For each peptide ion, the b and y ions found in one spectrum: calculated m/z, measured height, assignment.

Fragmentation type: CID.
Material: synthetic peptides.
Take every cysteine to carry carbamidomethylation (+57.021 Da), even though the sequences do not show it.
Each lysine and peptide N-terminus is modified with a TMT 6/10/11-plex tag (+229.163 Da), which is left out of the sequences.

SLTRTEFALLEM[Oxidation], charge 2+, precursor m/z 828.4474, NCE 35
295.096 : 1 = y2; 317.202 : 1 = b1; 408.180 : 2 = y3; 430.286 : 2 = b2; 459.266 : 4 = b6++
521.264 : 2 = y4; 531.334 : 1 = b3; 532.801 : 2 = b7++; 568.319 : 11 = b8++; 592.301 : 1 = y5
613.808 : 2 = y10++; 624.861 : 30 = b9++; 670.350 : 13 = y11++; 681.403 : 44 = b10++; 687.435 : 3 = b4
739.370 : 5 = y6; 745.924 : 100 = b11++; 788.483 : 14 = b5; 917.525 : 5 = b6; 969.460 : 6 = y8
1064.594 : 3 = b7; 1135.631 : 5 = b8; 1226.609 : 1 = y10; 1248.715 : 10 = b9; 1361.799 : 8 = b10
1490.842 : 2 = b11

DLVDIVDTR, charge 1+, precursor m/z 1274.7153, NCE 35
458.281 : 2 = b2; 557.350 : 5 = b3; 603.346 : 25 = y5; 672.377 : 24 = b4; 718.373 : 2 = y6
785.461 : 12 = b5; 817.441 : 1 = y7; 884.529 : 11 = b6; 930.525 : 56 = y8; 999.556 : 100 = b7
1100.604 : 8 = b8

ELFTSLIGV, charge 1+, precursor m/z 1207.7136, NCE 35
472.297 : 5 = b2; 619.365 : 10 = b3; 720.413 : 5 = b4; 807.445 : 18 = b5; 920.529 : 46 = b6
1033.613 : 100 = b7; 1090.635 : 25 = b8

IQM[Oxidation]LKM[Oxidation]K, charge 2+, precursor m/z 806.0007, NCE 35
343.254 : 92 = b1; 376.276 : 71 = y1; 471.313 : 75 = b2; 523.311 : 45 = y2; 570.848 : 43 = y5++
618.348 : 28 = b3; 634.877 : 87 = y6++; 731.432 : 100 = b4; 880.569 : 32 = y3; 993.653 : 35 = y4
1088.690 : 59 = b5; 1140.688 : 57 = y5; 1235.726 : 31 = b6; 1268.747 : 80 = y6

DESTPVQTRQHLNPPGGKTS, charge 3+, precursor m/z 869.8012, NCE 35
339.703 : 4 = y5++; 345.197 : 60 = b1; 388.229 : 7 = y6++; 436.756 : 19 = y7++; 474.240 : 37 = b2
550.319 : 5 = y9++; 561.272 : 26 = b3; 564.355 : 9 = y3; 618.849 : 21 = y10++; 621.377 : 12 = y4
622.328 : 40 = b9++; 662.319 : 40 = b4; 678.398 : 49 = y5; 682.878 : 12 = y11++; 686.357 : 19 = b10++
754.886 : 100 = b11++; 759.372 : 18 = b5; 760.928 : 19 = y12++; 775.451 : 82 = y6; 811.428 : 95 = b12++
858.441 : 23 = b6; 872.504 : 60 = y7; 875.482 : 9 = y14++; 916.976 : 30 = b14++; 925.016 : 7 = y15++
965.503 : 12 = b15++; 973.542 : 95 = y16++; 986.547 : 67 = y8; 994.013 : 12 = b16++; 1022.524 : 5 = b17++
1024.066 : 25 = y17++; 1067.582 : 63 = y18++; 1087.547 : 9 = b8; 1099.631 : 23 = y9; 1132.103 : 42 = y19++
1201.153 : 7 = b18++; 1236.690 : 7 = y10; 1243.648 : 4 = b9; 1251.677 : 2 = b19++; 1364.748 : 5 = y11
1371.707 : 5 = b10; 1508.766 : 5 = b11; 1621.850 : 4 = b12; 1735.892 : 21 = b13

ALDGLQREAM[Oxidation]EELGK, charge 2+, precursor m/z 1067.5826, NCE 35
433.297 : 5 = y2; 529.318 : 23 = b3; 546.381 : 5 = y3; 675.424 : 5 = y4; 794.896 : 5 = b12++
803.427 : 100 = y12++; 804.466 : 18 = y5; 1588.784 : 5 = b12; 1605.847 : 14 = y12

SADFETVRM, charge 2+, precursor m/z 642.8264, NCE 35
306.159 : 2 = y2; 317.202 : 5 = b1; 388.239 : 5 = b2; 405.228 : 3 = y3; 503.266 : 100 = b3
506.276 : 27 = y4; 568.301 : 22 = b8++; 635.318 : 3 = y5; 650.335 : 4 = b4; 779.377 : 31 = b5
782.387 : 79 = y6; 880.425 : 12 = b6; 897.413 : 4 = y7; 968.451 : 3 = y8; 979.493 : 8 = b7

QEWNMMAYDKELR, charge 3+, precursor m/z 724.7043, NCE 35
288.203 : 28 = y2; 358.229 : 8 = b1; 387.755 : 34 = y4++; 417.246 : 2 = y3; 445.269 : 3 = y5++
487.271 : 30 = b2; 526.801 : 5 = y6++; 562.319 : 8 = y7++; 627.839 : 5 = y8++; 673.351 : 10 = b3
693.360 : 30 = y9++; 750.381 : 5 = y10++; 774.503 : 12 = y4; 787.394 : 23 = b4; 843.421 : 25 = y11++
878.434 : 15 = b10++; 889.530 : 5 = y5; 907.942 : 15 = y12++; 918.434 : 17 = b5; 942.955 : 100 = b11++
999.497 : 41 = b12++; 1049.475 : 8 = b6; 1052.594 : 5 = y6; 1120.512 : 7 = b7; 1123.631 : 7 = y7
1254.671 : 3 = y8; 1283.575 : 2 = b8; 1385.712 : 2 = y9; 1398.602 : 20 = b9; 1499.755 : 1 = y10

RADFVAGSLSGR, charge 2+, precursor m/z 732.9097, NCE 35
319.172 : 2 = y3; 386.271 : 14 = b1; 432.257 : 1 = y4; 445.258 : 2 = b6++; 457.308 : 5 = b2
473.769 : 5 = b7++; 517.285 : 5 = b8++; 519.289 : 2 = y5; 540.278 : 2 = y11++; 572.335 : 80 = b3
573.827 : 4 = b9++; 576.310 : 10 = y6; 617.343 : 9 = b10++; 645.854 : 12 = b11++; 647.347 : 11 = y7
746.416 : 5 = y8; 818.472 : 5 = b5; 889.509 : 4 = b6; 893.484 : 100 = y9; 946.531 : 2 = b7
1008.511 : 9 = y10; 1033.563 : 3 = b8; 1079.548 : 20 = y11; 1146.647 : 3 = b9; 1233.679 : 2 = b10
1290.700 : 9 = b11

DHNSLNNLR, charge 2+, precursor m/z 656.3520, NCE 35
288.203 : 4 = y2; 315.190 : 1 = y5++; 342.169 : 9 = b4++; 345.197 : 71 = b1; 398.711 : 2 = b5++
402.246 : 4 = y3; 455.733 : 13 = b6++; 482.256 : 15 = b2; 484.257 : 7 = y8++; 512.754 : 41 = b7++
516.289 : 7 = y4; 569.296 : 23 = b8++; 596.299 : 17 = b3; 629.373 : 12 = y5; 683.331 : 9 = b4
716.405 : 20 = y6; 796.415 : 14 = b5; 830.448 : 25 = y7; 910.458 : 12 = b6; 967.507 : 100 = y8
1024.501 : 12 = b7; 1137.585 : 19 = b8

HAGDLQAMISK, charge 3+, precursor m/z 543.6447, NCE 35
288.700 : 2 = y3++; 354.220 : 1 = y4++; 362.203 : 2 = b5++; 376.276 : 31 = y1; 426.232 : 27 = b6++
453.768 : 2 = y6++; 461.751 : 99 = b7++; 463.308 : 78 = y2; 510.310 : 2 = y7++; 527.271 : 100 = b8++
576.392 : 37 = y3; 583.813 : 81 = b9++; 610.315 : 2 = b4; 627.329 : 49 = b10++; 707.432 : 12 = y4
723.399 : 3 = b5; 778.469 : 7 = y5; 851.457 : 3 = b6; 922.494 : 3 = b7; 1053.535 : 2 = b8